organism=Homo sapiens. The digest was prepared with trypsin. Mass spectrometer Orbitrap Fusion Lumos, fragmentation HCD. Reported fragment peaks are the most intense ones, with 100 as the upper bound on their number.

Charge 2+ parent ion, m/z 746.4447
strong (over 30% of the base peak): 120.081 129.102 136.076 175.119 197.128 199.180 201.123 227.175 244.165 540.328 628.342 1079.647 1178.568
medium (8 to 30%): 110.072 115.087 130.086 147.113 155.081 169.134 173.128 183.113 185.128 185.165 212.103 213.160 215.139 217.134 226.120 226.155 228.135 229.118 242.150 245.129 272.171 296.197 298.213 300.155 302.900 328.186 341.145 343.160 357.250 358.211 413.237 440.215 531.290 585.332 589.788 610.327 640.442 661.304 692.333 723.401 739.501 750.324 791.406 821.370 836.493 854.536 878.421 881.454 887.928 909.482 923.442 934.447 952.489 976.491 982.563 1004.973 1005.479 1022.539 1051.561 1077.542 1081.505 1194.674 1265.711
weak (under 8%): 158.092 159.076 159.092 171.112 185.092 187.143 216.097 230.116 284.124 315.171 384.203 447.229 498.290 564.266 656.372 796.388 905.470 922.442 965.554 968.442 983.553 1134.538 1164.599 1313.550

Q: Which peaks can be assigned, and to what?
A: y1 at 147.11, y2 at 244.17, y3 at 357.25, y6 at 640.44, y8 at 854.54, y10 at 1079.65, y10++ at 540.33, y11 at 1194.67, y12 at 1265.71, b2 at 227.18, b3 at 298.21, b4 at 413.24, y1-H2O at 129.10, y1-NH3 at 130.09, y2-H2O at 226.16, a2 at 199.18, int(ADP) at 284.12, int(LAD) at 300.16, int(DPQ) at 341.15, int(QDV) at 343.16, int(PQDV) at 440.22

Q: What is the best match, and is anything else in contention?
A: LLADPQDVGLLLPK, confident, 99%